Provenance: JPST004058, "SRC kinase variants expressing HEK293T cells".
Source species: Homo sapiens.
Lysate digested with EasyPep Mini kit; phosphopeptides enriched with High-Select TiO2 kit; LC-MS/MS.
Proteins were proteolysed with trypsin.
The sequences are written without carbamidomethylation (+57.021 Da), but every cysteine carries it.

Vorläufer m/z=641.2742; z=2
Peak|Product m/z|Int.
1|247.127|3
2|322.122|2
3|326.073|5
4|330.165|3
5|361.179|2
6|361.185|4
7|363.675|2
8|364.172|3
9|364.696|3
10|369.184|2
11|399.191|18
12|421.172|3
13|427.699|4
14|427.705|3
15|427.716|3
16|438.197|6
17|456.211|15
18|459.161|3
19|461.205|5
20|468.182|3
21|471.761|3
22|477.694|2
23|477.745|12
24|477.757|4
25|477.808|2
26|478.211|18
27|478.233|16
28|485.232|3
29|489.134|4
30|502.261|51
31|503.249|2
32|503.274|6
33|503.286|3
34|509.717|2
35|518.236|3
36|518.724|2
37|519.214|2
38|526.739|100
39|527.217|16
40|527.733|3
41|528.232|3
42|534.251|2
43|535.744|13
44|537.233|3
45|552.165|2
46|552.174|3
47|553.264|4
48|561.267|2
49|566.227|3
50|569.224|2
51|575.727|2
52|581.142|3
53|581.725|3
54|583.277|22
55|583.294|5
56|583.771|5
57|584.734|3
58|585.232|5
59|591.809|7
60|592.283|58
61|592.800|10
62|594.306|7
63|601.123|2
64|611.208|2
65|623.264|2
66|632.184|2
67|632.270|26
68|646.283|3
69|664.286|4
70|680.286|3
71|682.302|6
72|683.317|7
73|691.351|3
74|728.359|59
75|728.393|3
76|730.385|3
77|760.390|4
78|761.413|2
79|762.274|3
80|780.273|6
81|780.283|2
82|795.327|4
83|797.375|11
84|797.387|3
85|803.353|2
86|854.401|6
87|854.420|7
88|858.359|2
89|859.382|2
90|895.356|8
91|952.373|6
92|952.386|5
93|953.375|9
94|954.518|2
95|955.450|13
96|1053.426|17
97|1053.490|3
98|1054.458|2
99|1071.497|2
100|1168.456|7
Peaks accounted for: y6 (728.36), precursor-H3PO4++ (592.28), y4 (502.26), precursor-H2O++ (632.27), y7-H3PO4++ (399.19), y9 (1053.43), y9-H3PO4++ (478.23), y9++ (527.22), b5-H3PO4 (456.21), y10-H3PO4++ (535.74), y9-H3PO4 (955.45), y7-H3PO4 (797.38), y7 (895.36), y10 (1168.46), y8-H3PO4 (854.40), b7-H3PO4 (682.30), y8 (952.37), internal-TGS[Phospho] (326.07), b6-H3PO4 (553.26), b3 (330.17), y8-H3PO4++ (427.71), b7-H2O (762.27), y8-NH3++ (468.18), y4-NH3 (485.23), y10++ (584.73), b7 (780.28), y10-H2O++ (575.73)
Call: LDTGS[Phospho]PEPETR
How sure: very strong, 99%
Mods: phosphorylation on S5
Calculated mass: 1280.5286 Da
Precursor mass error: +4.1 ppm
Matched intensity: 49%
Source protein: Little elongation complex subunit 1 (ICE1, Q9Y2F5)
Position in protein: 1850-1860
Organism: Homo sapiens
Residues the ladder does not order: P6-E7, P8-R11